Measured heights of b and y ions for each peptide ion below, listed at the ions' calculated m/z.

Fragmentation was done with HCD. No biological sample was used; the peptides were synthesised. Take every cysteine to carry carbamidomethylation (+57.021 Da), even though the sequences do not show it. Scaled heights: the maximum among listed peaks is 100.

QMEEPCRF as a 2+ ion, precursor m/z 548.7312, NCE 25
579.271[100] [y4]
837.356[29] [y6]
708.313[17] [y5]
290.139[16] [y4^2+]
260.106[8] [b2]
322.187[6] [y2]
466.192[5] [b7^2+]
482.218[4] [y3]
389.149[4] [b3]
968.396[3] [y7]
518.192[3] [b4]
166.086[2] [y1]
484.702[2] [y7^2+]
419.182[2] [y6^2+]
354.660[1] [y5^2+]
775.275[1] [b6]
615.244[1] [b5]
931.376[1] [b7]

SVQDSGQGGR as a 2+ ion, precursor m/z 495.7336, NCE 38
561.274[100] [y6]
676.301[74] [y7]
804.359[69] [y8]
289.162[33] [y3]
474.242[32] [y5]
187.108[29] [b2]
175.119[18] [y1]
417.220[13] [y4]
232.140[9] [y2]
315.166[5] [b3]

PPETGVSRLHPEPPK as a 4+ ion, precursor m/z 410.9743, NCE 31
341.218[100] [y3]
537.788[81] [b10^2+]
284.160[65] [y5^2+]
147.113[48] [y1]
244.166[35] [y2]
434.226[34] [b12^3+]
515.279[34] [y14^3+]
324.155[27] [b3]
650.836[26] [b12^2+]
659.367[25] [y12^2+]
466.577[19] [b13^3+]
723.889[18] [y13^2+]
412.717[17] [b8^2+]
469.259[14] [b9^2+]
567.314[13] [y5]
470.261[10] [y4]
608.844[7] [y11^2+]
171.113[7] [y3^2+]
195.113[5] [b2]

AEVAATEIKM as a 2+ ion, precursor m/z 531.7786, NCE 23
763.402[100] [y7]
201.087[96] [b2]
862.470[92] [y8]
692.365[54] [y6]
300.155[46] [b3]
431.739[34] [y8^2+]
621.328[30] [y5]
278.153[28] [y2]
371.193[20] [b4]
785.404[20] [b8]
150.058[14] [y1]
442.230[13] [b5]
520.280[8] [y4]
672.320[8] [b7]
391.237[7] [y3]
913.499[5] [b9]
543.277[5] [b6]
457.253[5] [b9^2+]
496.260[3] [y9^2+]
991.513[2] [y9]